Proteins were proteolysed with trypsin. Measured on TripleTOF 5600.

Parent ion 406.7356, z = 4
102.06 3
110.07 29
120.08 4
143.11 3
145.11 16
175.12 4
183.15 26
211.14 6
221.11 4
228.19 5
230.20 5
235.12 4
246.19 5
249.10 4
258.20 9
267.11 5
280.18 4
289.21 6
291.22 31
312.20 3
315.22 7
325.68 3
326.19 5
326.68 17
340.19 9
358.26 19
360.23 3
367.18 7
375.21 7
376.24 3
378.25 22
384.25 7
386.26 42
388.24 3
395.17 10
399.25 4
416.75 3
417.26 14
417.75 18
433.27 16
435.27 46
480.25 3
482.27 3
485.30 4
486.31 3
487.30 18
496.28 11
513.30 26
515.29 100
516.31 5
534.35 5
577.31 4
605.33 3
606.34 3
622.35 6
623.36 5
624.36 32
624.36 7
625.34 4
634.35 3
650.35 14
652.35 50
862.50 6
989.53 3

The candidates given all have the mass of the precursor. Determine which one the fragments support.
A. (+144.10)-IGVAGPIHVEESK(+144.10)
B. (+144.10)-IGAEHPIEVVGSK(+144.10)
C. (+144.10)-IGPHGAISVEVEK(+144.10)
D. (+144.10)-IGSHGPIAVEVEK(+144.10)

Option B. b and y ions with a match: 4 for A, 13 for B, 4 for C and 3 for D.

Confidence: very strong, 99%
Fragment assignments: 110.07: immonium H; 183.15: int PI-CO; 211.14: int PI; 230.20: a1; 235.12: int HP; 258.20: b1; 267.11: int EH; 291.22: y1; 315.22: b2; 326.68: b5++; 358.26: a3; 360.23: y2-H2O; 375.21: b6++; 378.25: y2; 386.26: b3; 395.17: int GAEH; 417.26: y3-H2O; 435.27: y3; 487.30: a4; 496.28: b8++; 515.29: b4; 534.35: y4; 624.36: a5; 634.35: b5-H2O; 652.35: b5; 862.50: b7